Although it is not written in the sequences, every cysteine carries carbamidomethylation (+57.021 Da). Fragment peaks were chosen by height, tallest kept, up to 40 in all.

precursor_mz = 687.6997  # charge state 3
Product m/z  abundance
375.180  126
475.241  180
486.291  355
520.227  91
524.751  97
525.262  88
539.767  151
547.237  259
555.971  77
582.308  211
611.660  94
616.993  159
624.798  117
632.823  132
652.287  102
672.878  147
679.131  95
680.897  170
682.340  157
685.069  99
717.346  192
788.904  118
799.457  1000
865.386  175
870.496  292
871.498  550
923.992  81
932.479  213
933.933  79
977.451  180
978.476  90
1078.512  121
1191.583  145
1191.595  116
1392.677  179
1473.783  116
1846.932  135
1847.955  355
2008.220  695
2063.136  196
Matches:
1) ITPFEEK[hydroxyisobutyryl]M[Oxidation]IAEAIPELK | 40%
2) anything else | 60%
Marked peaks:
y4: 486.29
b8^2: 539.77
y11^2: 672.88
b6: 717.35
y7: 799.46
y8: 870.50
y15^2: 923.99
b8: 1078.51
b9: 1191.60
y12: 1473.78
y15: 1846.93

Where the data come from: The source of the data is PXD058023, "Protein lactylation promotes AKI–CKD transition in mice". Source organism: Mus musculus. Conditions of this sample: material: kidney. Protease: trypsin. Which instrument? timsTOF Pro. The software merged each recognised isotope cluster into one peak at charge 1.